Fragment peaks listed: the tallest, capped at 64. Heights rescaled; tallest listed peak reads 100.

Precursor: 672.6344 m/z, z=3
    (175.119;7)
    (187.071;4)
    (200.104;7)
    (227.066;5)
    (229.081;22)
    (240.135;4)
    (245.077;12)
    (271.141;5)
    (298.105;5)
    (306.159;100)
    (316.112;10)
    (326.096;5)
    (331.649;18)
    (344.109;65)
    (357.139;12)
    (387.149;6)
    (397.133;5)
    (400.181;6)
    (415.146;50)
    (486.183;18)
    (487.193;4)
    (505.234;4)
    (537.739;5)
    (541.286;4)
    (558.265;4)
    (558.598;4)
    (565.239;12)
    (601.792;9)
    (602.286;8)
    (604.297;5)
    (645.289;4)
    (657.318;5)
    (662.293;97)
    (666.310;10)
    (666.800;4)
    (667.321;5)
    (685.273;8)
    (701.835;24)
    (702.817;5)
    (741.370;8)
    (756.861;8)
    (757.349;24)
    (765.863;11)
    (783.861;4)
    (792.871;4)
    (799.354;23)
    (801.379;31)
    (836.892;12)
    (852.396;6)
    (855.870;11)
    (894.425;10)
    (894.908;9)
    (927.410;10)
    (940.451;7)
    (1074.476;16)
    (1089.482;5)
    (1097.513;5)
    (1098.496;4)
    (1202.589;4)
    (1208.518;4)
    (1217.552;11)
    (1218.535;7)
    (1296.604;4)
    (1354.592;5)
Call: [Acetyl]-GEDAAQAEKFQHPGSDMR
Conf.: 99%
Modified residues: acetylation on the N-terminus
Elemental formula: C83H126N26O31S
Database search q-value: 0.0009
Source protein: Caveolae-associated protein 2 (CAVIN2, O95810)
Organism: Homo sapiens
Stretches of unproven order: G1-E2, G14-D16
Labelled peaks: 175.12 is y1+ | 187.07 is int DA | 200.10 is int AQ | 227.07 is int ED-H2O | 229.08 is b2+ | 245.08 is int ED | 271.14 is int AAQ | 306.16 is y2+ | 316.11 is a3+ | 326.10 is b3-H2O+ | 331.65 is y6++ | 344.11 is b3+ | 357.14 is int PGSD | 387.15 is a4+ | 397.13 is b4-H2O+ | 400.18 is y7++ | 415.15 is b4+ | 486.18 is b5+ | 537.74 is y9++ | 541.29 is int KFQH | 558.27 is y15+++ | 558.60 is y15+++ iso1 | 565.24 is y5+ | 601.79 is y10++ | 662.29 is y6+ | 666.31 is y11++ | 685.27 is b7+ | 701.84 is y12++ | 756.86 is y13-H2O++ | 757.35 is y13-NH3++ | 765.86 is y13++ | 792.87 is y14-NH3++ | 799.35 is y7+ | 801.38 is y14++ | 836.89 is y15++ | 855.87 is b16++ | 927.41 is y8+ | 1074.48 is y9+ | 1089.48 is b10+ | 1202.59 is y10+ | 1217.55 is b11+ | 1354.59 is b12+

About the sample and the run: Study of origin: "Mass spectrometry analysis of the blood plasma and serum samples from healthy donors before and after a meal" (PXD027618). The sample was obtained from Homo sapiens. Sample conditions: material: blood serum; clinical group: healthy; extract: endogenous peptides (below 10 kDa ultrafiltrate, C18 desalted). Digestion protocol: none (no protease). Data were collected on Q Exactive HF.